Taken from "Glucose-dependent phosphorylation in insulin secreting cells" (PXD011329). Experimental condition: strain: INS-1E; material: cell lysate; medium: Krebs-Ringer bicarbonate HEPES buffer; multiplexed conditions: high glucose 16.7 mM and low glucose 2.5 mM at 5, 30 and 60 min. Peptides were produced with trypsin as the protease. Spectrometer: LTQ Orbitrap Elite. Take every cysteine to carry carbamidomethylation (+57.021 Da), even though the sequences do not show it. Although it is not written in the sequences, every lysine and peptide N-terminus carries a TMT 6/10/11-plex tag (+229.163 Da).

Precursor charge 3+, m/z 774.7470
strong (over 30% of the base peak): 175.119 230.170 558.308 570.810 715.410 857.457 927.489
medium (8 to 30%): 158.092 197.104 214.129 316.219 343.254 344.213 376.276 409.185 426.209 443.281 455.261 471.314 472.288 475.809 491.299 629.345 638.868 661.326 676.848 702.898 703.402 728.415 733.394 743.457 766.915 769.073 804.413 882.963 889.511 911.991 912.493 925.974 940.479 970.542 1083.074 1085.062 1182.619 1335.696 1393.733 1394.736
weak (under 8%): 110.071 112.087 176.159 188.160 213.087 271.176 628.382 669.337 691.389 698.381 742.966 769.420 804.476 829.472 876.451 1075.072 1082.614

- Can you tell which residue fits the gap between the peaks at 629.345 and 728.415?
  The gap is 99.070, which matches valine (V), residue mass 99.068.

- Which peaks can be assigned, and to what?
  {"y1+": 175.12, "y4+": 472.29, "y6+": 628.38, "y7+": 715.41, "y9+": 927.49, "y11++": 570.81, "y13++": 676.85, "y14++": 733.39, "y17++": 882.96, "y18++": 940.48, "b1+": 344.21, "b2+": 443.28, "b3+": 558.31, "b4+": 629.35, "b5+": 728.42, "b6+": 857.46, "b7+": 970.54, "b9+": 1182.62, "b11++": 698.38, "b13++": 804.41, "b16++": 925.97, "y1-NH3+": 158.09, "y2-NH3+": 271.18, "y4-NH3+": 455.26, "a1+": 316.22, "precursor-NH3+++": 769.07, "int(PD)": 213.09, "int(GR)": 214.13, "int(PDGR)": 426.21, "R-NH3 immonium": 112.09, "cleaved tag": 230.17}

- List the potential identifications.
  NVDAVEIPDGRPDSGVPSLR
Probability: 99%
Next best: none

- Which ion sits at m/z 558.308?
  Ion: b3+. m/z: 558.308. Corresponds to the first 3 residues (NVD), charge 1+.

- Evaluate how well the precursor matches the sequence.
  Taking 774.7466 as the calculated m/z, the error equals +0.6 ppm.

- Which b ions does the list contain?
  b1, b2, b3, b4, b5, b6, b7, b9, b11, b13 and b16.